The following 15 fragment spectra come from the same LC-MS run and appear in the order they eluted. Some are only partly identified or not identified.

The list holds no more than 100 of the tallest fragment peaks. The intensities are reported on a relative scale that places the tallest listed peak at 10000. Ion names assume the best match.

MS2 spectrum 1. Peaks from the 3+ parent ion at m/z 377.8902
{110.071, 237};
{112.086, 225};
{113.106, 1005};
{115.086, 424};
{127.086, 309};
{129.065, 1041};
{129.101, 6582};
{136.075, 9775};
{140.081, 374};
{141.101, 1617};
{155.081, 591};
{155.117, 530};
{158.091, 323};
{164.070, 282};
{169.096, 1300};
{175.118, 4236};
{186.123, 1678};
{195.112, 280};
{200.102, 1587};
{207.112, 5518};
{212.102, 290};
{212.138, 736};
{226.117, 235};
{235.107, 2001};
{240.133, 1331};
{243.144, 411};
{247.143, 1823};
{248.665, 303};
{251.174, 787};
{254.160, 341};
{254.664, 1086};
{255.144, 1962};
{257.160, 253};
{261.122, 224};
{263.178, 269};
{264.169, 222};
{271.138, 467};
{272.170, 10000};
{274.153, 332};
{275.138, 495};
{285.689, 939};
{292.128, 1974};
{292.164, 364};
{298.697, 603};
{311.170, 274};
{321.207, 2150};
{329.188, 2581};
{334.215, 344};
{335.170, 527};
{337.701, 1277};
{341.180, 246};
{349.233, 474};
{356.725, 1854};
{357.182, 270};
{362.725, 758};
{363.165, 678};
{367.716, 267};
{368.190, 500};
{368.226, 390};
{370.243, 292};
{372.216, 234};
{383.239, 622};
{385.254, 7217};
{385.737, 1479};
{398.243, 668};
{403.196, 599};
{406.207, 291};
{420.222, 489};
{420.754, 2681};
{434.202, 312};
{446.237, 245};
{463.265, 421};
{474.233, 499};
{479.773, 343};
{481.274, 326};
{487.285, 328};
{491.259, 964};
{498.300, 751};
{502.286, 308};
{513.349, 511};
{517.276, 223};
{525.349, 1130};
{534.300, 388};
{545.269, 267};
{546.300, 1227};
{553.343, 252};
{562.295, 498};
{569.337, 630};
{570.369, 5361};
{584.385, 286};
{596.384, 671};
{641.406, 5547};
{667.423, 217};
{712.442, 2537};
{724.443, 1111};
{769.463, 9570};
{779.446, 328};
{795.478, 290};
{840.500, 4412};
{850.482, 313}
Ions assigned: no assignments
Rank 1: unidentified

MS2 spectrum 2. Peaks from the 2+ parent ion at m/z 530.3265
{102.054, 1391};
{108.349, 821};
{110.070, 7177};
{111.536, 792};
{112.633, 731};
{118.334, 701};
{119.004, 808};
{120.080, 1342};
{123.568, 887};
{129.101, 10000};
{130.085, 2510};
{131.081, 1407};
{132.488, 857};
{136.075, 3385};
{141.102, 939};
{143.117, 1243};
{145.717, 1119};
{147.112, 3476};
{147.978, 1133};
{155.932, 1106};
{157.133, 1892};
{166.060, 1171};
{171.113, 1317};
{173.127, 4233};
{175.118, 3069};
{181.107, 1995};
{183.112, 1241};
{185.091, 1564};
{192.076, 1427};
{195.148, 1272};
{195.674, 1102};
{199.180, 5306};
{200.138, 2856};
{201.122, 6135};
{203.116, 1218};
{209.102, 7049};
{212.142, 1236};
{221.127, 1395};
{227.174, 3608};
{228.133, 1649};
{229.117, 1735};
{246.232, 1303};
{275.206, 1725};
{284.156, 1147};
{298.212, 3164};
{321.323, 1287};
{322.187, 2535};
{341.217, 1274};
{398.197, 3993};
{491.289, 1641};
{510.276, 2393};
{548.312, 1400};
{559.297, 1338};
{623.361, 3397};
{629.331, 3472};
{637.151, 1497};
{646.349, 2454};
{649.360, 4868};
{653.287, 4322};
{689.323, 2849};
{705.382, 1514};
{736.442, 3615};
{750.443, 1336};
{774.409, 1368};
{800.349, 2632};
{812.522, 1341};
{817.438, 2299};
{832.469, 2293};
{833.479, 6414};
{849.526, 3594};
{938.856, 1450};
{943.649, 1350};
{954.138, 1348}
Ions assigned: y1 at 147.112, y4 at 491.289, y5 at 548.312, y6 at 649.360, y8 at 833.479, b2 at 227.174, b3 at 298.212, y1-H2O at 129.101, y1-NH3 at 130.085, a2 at 199.180
Rank 1: IIAITGSTRK
Confidence: very likely, 90%
Runners-up: n/a
Probable second peptide in the scan: AHLILPTHR, charge 2, m/z 529.31; its peaks: y1 at 175.118, b2 at 209.102, b3 at 322.187, y4 at 510.276, y5 at 623.361, y6 at 736.442, y7 at 849.526

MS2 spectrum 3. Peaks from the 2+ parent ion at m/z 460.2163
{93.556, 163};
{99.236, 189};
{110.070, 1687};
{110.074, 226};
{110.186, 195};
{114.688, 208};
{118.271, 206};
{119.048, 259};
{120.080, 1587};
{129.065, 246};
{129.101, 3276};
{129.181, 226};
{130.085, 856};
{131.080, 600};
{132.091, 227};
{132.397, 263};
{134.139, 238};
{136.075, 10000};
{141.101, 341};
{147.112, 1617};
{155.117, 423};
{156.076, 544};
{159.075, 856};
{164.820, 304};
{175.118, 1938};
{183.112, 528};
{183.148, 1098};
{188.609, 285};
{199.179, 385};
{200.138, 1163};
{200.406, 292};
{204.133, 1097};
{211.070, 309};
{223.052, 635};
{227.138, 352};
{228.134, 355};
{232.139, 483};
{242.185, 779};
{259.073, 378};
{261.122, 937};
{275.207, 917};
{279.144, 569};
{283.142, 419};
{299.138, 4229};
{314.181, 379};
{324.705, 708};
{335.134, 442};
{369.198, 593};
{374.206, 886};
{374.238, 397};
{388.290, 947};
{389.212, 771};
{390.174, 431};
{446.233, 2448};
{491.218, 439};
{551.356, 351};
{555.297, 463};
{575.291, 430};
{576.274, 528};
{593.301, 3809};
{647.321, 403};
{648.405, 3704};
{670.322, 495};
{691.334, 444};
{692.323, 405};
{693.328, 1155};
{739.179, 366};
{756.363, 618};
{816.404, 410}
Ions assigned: y1 at 147.112, y2 at 204.133, y4 at 389.212, y5 at 446.233, y6 at 593.301, y7 at 756.363, y1-H2O at 129.101, y1-NH3 at 130.085, y3-H2O at 314.181, y6-NH3 at 576.274, a2 at 299.138, int FGGQ at 390.174, F immonium at 120.080, Y immonium at 136.075
Rank 1: YYFGGQGK
Confidence: near certain, 98%
Runners-up: n/a

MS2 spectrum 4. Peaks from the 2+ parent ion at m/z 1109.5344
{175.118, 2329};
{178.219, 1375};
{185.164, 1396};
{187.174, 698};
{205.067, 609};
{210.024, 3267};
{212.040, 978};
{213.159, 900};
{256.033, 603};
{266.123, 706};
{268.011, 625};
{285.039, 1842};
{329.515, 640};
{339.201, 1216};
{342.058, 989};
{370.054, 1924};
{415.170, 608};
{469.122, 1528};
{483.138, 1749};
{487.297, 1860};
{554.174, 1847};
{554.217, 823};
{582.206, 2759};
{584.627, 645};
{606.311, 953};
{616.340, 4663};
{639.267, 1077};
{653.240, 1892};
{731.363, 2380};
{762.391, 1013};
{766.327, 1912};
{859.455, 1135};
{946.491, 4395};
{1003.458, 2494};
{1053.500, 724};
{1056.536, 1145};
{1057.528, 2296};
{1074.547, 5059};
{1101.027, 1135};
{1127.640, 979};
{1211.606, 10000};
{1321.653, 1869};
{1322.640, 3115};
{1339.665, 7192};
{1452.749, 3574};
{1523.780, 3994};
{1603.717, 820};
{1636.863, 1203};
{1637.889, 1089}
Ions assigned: no assignments
Rank 1: not identified

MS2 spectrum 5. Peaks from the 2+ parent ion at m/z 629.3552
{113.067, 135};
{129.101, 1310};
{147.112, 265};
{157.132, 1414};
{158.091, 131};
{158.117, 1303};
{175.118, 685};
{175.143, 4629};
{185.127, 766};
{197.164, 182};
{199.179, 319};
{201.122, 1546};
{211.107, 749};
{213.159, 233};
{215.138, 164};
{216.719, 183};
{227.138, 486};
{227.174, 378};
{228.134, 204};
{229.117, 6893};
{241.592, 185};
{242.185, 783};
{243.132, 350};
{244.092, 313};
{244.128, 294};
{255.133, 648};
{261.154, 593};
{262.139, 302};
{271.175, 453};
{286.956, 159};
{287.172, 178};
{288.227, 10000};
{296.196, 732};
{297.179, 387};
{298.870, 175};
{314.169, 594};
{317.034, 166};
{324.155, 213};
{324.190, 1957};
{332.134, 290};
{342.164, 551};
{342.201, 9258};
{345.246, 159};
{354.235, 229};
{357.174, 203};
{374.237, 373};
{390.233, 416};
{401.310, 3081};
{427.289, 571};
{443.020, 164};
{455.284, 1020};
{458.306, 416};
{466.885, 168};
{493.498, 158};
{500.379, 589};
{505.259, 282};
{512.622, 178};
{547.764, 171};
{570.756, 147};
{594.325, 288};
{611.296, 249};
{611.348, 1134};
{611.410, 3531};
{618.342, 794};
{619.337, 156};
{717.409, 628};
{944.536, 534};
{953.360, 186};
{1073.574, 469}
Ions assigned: y1 at 147.112, y2 at 262.139, y3 at 390.233, y4 at 505.259, y5 at 618.342, y6 at 717.409, y8 at 944.536, y9 at 1073.574, b2 at 185.127, b3 at 314.169, y1-H2O at 129.101, y2-H2O at 244.128, a2 at 157.132
Rank 1: ALENLVLDKDK
Confidence: very likely, 90%
Runners-up: n/a

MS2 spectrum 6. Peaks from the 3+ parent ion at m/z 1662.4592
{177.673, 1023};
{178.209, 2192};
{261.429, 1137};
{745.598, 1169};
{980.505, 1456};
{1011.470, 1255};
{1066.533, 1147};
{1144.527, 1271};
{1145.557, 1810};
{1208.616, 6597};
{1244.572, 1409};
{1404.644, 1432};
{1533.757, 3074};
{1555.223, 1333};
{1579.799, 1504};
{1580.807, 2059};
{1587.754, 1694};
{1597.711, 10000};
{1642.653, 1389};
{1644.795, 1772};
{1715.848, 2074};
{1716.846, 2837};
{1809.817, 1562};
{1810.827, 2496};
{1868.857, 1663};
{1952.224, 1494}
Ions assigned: no assignments
Rank 1: no reliable match

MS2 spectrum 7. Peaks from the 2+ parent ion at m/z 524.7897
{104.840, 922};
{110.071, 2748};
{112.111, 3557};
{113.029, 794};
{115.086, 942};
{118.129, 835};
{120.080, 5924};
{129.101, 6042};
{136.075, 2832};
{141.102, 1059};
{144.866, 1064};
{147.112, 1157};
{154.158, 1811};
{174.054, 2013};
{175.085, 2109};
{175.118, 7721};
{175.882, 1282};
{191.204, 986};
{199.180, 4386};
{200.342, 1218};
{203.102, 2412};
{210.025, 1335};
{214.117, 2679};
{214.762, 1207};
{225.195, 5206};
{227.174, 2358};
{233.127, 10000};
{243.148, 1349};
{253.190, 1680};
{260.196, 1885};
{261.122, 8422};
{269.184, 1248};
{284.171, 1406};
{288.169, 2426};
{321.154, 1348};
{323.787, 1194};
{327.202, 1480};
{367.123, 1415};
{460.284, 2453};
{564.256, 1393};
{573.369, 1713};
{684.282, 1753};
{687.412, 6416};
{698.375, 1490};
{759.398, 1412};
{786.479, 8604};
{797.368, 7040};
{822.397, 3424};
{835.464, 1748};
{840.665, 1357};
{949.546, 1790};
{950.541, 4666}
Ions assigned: no assignments
Rank 1: unassigned

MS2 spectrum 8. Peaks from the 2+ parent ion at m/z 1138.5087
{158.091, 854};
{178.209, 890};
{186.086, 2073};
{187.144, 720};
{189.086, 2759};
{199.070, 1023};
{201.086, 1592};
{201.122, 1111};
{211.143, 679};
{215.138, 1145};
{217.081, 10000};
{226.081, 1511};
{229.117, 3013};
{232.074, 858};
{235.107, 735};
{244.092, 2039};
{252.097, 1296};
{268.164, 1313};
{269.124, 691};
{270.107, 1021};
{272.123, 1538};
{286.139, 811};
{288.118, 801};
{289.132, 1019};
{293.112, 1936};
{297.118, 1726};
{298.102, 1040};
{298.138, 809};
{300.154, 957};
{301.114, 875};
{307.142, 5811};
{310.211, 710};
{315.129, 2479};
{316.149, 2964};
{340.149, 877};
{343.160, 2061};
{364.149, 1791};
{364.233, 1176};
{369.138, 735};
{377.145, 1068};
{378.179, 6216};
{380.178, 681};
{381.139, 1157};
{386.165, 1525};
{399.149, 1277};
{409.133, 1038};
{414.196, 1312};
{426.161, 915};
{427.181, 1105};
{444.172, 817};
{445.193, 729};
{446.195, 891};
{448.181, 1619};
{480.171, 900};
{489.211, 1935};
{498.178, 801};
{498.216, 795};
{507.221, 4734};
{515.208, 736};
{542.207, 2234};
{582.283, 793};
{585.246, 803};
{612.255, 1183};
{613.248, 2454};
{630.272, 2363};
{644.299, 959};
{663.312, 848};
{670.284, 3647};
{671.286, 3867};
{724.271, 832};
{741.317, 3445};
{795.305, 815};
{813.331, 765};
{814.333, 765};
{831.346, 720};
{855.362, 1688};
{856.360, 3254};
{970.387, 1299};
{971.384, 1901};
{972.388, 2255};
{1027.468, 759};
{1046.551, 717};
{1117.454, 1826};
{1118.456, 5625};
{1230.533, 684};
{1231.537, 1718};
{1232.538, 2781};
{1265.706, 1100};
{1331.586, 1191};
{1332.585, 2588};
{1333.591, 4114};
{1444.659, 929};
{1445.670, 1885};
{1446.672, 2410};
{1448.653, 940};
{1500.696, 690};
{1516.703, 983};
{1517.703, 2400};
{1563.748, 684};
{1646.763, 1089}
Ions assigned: no assignments
Rank 1: none found
Several fragments fit a peptide of similar m/z: SEVENAEALTIFDNAYEAC(cam)K, charge 2, m/z 1137.51; its peaks: b2 at 217.081, y2 at 307.142, b3 at 316.149, y3 at 378.179, b4 at 445.193, y4 at 507.221, b6 at 630.272, y5 at 670.284, y7 at 855.362, y8 at 970.387, y9 at 1117.454, y11 at 1331.586

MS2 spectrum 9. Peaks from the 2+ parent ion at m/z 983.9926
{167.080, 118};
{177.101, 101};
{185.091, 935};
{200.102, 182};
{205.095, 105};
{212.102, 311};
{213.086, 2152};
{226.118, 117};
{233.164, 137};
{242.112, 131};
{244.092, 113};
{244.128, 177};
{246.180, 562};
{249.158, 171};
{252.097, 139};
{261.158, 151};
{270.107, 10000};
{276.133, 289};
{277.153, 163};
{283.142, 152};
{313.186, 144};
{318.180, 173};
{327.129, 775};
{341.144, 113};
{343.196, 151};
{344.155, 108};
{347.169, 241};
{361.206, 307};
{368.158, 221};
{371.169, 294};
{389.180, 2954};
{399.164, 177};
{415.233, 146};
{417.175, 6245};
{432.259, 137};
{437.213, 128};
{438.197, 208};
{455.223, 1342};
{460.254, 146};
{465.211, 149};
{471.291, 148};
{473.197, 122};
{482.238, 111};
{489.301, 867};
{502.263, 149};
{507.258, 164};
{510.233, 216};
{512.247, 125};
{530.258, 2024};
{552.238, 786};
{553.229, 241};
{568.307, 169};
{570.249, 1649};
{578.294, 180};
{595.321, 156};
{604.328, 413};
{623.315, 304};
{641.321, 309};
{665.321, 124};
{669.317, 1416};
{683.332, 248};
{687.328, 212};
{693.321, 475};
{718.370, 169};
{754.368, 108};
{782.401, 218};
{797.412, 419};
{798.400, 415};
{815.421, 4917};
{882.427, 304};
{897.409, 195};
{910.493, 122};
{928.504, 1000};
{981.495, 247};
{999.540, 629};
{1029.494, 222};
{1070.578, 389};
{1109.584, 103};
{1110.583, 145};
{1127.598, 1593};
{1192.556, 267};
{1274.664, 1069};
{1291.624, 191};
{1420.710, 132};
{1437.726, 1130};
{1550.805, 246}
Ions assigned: no assignments
Rank 1: no peptide assigned

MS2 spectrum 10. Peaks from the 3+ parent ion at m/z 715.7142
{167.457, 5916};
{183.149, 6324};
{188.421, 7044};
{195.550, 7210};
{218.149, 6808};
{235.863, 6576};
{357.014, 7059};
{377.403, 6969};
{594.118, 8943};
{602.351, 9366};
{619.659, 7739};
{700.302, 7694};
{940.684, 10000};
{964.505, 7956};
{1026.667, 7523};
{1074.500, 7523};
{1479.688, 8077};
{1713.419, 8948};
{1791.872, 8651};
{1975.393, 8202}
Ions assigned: no assignments
Rank 1: no confident match

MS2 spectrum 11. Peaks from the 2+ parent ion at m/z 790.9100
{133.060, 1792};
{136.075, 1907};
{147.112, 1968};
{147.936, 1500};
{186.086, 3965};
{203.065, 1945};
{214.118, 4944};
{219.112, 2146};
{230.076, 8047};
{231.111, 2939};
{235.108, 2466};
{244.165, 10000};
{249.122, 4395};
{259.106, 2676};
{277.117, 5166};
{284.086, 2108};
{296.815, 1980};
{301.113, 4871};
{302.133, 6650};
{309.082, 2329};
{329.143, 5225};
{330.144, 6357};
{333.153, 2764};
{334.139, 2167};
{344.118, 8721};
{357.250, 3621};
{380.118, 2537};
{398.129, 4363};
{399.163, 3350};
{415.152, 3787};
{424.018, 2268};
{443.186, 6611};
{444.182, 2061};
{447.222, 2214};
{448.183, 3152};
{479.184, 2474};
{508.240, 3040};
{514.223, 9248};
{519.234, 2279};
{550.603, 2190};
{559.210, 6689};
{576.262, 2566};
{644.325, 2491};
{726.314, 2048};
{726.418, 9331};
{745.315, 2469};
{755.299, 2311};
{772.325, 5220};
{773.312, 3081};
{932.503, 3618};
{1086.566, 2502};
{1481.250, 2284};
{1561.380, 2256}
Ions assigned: y1 at 147.112, y2 at 244.165, y3 at 357.250, y8 at 932.503, b2 at 203.065, b3 at 302.133, Y immonium at 136.075
Rank 1: SDVYALGEFLEIPK
Confidence: likely, 80%
Runners-up: n/a

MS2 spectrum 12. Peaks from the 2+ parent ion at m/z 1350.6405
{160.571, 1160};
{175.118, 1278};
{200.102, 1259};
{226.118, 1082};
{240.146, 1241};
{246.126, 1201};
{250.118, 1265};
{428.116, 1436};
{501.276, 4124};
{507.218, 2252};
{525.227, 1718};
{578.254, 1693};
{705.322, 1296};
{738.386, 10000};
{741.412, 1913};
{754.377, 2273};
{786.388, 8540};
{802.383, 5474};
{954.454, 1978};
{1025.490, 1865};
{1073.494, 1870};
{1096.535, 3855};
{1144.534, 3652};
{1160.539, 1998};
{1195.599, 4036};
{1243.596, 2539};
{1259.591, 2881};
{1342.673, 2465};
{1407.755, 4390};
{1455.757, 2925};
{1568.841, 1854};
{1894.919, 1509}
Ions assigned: no assignments
Rank 1: none found

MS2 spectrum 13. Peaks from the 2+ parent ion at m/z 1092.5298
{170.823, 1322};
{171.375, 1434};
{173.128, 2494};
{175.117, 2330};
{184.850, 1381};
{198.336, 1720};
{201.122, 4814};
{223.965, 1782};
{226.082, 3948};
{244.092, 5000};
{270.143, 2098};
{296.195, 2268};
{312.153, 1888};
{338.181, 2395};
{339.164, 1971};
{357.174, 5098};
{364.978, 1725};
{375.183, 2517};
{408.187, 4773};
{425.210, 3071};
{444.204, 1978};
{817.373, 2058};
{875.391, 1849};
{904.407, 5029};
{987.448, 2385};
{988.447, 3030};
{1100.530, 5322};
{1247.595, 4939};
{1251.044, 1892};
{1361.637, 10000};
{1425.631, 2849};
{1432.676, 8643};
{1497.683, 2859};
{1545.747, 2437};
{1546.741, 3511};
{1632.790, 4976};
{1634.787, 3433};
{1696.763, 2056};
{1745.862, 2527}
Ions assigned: y1 at 175.117, y2 at 338.181, y3 at 425.210, y6 at 817.373, y7 at 904.407, y11 at 1425.631, b4 at 375.183, y3-NH3 at 408.187, y8-CH4SO at 987.448, y9-CH4SO at 1100.530, y10-CH4SO at 1247.595, y11-CH4SO at 1361.637, y12-CH4SO at 1432.676, y13-CH4SO at 1545.747, y14-CH4SO at 1632.790, y15-CH4SO at 1745.862, b3-H2O at 244.092, b4-H2O at 357.174, y13-CH4SO isotope at 1546.741
Rank 1: SSSILSLANFLM(ox)STYQSYR
Confidence: very likely, 90%
Runners-up: n/a

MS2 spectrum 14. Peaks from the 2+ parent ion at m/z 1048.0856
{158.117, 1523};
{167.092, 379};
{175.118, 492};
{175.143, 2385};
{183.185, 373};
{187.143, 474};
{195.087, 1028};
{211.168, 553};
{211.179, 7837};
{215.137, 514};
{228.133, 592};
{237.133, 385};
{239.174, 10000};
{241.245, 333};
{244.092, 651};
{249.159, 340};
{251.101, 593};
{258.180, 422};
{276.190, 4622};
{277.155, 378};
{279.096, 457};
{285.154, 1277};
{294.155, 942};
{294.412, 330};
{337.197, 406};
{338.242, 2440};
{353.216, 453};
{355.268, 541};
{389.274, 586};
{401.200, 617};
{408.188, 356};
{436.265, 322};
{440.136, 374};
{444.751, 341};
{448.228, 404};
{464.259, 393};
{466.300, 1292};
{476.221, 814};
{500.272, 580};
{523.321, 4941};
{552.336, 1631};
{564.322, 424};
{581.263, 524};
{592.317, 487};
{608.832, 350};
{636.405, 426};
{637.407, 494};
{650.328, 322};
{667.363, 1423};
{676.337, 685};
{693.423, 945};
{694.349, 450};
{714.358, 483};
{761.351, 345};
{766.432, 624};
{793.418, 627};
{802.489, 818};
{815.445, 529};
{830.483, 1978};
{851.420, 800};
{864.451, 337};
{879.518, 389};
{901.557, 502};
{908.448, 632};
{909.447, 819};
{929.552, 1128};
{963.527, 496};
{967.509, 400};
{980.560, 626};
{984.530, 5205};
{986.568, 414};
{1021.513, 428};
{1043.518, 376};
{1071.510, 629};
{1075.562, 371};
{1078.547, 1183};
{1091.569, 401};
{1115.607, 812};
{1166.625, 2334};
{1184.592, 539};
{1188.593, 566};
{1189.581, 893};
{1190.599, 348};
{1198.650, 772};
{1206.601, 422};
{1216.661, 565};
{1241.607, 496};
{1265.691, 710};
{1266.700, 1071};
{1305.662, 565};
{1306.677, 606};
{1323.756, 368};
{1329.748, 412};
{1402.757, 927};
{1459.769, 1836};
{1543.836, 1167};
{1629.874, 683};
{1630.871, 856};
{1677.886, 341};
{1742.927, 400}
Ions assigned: no assignments
Rank 1: not identified

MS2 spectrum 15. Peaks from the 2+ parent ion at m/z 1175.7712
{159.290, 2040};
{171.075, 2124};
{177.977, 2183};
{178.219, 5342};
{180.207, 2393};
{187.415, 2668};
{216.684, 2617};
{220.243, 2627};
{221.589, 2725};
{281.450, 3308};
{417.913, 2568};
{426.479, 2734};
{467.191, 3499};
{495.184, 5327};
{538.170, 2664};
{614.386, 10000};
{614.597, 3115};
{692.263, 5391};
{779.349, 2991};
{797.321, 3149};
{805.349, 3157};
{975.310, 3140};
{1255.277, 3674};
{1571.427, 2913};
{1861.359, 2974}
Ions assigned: no assignments
Rank 1: no peptide assigned

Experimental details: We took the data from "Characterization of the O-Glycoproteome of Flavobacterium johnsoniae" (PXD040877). The material is from Flavobacterium johnsoniae UW101. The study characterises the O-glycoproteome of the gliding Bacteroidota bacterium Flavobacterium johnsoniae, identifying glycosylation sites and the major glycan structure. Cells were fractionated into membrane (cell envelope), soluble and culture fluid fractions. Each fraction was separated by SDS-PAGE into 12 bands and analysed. Recorded for this sample: strain: UW101; material: soluble fraction; extract: SDS-PAGE gel bands, trypsin digest. Digestion of the proteins employed trypsin. Acquisition was done on Orbitrap Fusion Lumos.